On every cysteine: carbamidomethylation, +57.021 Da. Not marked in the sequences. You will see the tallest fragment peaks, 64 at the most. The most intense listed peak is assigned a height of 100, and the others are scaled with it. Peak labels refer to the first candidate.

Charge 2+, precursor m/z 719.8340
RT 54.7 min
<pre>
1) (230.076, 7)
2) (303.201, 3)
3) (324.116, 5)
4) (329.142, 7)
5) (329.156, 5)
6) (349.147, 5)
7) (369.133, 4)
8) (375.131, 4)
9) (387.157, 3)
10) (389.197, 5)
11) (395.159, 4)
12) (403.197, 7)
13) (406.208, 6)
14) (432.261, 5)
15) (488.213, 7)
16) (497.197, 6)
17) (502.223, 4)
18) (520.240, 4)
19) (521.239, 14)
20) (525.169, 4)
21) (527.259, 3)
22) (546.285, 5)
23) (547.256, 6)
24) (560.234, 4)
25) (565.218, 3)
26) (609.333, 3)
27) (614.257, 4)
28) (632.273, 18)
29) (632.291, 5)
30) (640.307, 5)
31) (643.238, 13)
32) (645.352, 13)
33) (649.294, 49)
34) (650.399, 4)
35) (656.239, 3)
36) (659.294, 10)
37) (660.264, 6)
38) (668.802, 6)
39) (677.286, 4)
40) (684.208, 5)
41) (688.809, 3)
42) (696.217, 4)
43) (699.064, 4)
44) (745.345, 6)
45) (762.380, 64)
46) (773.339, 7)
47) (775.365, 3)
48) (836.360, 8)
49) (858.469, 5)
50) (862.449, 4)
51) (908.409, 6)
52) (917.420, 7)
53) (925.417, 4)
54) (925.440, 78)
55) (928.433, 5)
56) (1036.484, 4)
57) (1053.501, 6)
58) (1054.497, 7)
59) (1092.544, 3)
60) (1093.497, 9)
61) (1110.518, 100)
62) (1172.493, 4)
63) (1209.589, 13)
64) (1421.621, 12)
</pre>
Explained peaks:
- 406.21: y3+
- 521.24: y4+
- 649.29: y5+
- 762.38: y6+
- 925.44: y7+
- 1053.50: y8+
- 527.26: y8++
- 1110.52: y9+
- 1209.59: y10+
- 230.08: b2+
- 329.14: b3+
- 677.29: b6+
- 632.27: y5-NH3+
- 745.35: y6-NH3+
- 908.41: y7-NH3+
- 1036.48: y8-NH3+
- 1093.50: y9-NH3+
- 547.26: y9-NH3++
- 497.20: b5-NH3+
- 660.26: b6-NH3+
- 773.34: b7-NH3+
- 349.15: internal GQY
- 375.13: internal QDM
- 488.21: internal LQDM
- 520.24: internal YLQD
- 1054.50: y8+ isotope
Interpretation: DNVGQYLQDMQK
ID confidence: 99%
Other possibilities: none
Modifications: none
Chemical formula: C60H95N17O22S
Theoretical neutral mass: 1437.6558 Da
Precursor mass error: -1.7 ppm
Explained intensity: 69%
Cleavages seen: 8 of 11
From protein: Apolipoprotein A-I-like isoform X2 (LOC113116735, A0A6P6R6Y7)
Protein positions: 187-198
Precursor neutral mass: 1437.653 Da
Order not fixed by the main ion series: D1-N2, M10-K12

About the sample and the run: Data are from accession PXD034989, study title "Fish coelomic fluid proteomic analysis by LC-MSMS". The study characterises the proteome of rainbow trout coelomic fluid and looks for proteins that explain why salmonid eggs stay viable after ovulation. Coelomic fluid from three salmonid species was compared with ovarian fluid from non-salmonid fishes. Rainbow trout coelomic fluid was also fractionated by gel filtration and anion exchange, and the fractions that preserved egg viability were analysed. The peptides come from proteins digested with trypsin. Instrument | timsTOF Pro.